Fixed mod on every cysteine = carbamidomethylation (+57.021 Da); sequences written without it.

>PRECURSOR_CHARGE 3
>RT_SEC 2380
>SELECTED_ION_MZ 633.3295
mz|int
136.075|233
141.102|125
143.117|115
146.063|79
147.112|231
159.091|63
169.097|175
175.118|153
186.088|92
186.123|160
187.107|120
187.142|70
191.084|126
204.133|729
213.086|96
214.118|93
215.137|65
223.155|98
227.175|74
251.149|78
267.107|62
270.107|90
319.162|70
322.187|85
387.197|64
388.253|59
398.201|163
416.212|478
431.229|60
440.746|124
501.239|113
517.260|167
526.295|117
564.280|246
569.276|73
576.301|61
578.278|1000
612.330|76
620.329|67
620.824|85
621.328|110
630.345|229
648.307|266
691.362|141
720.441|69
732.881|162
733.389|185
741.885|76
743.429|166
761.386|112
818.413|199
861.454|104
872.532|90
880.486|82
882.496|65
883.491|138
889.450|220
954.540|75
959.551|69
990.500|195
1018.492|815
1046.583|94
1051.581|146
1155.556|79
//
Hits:
1. RTEGGFLGAEHILTPDGK: confident, 99%
Mods: none | Calculated monoisotopic mass: 1896.9694 Da | Mass error: -1.4 ppm | Cleavages seen: 14 of 17 | Protein's organism: Phaeodactylum tricornutum
What each peak is: y1 (147.112), y2-18 (186.123), y2-17 (187.107), int(LT-28) (187.142), y2 (204.133), int(PD) (213.086), int(LT) (215.137), int(HI-28) (223.155), int(IL) (227.175), int(HI) (251.149), int(EH) (267.107), int(PDG) (270.107), y3 (319.162), b3 (387.197), y4-18 (398.201), y4 (416.212), y8^2+ (440.746), b5 (501.239), y5 (517.260), b11-18^2+ (569.276), b11^2+ (578.278), y6-18 (612.330), y6 (630.345), b6 (648.307), b13^2+ (691.362), b14-18^2+ (732.881), b14-18^2+ M+1 (733.389), b14^2+ (741.885), y7 (743.429), b7 (761.386), b8 (818.413), a9 (861.454), y8 (880.486), b9 (889.450), a10 (990.500), b10 (1018.492), b11 (1155.556)

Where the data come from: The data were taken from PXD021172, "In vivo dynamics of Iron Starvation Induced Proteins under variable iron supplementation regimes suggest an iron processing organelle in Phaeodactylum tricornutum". The sample material stems from Phaeodactylum tricornutum. The sample: material: cells. Enzymatic digestion was performed using trypsin. The experiment used Q Exactive Plus as its mass spectrometer.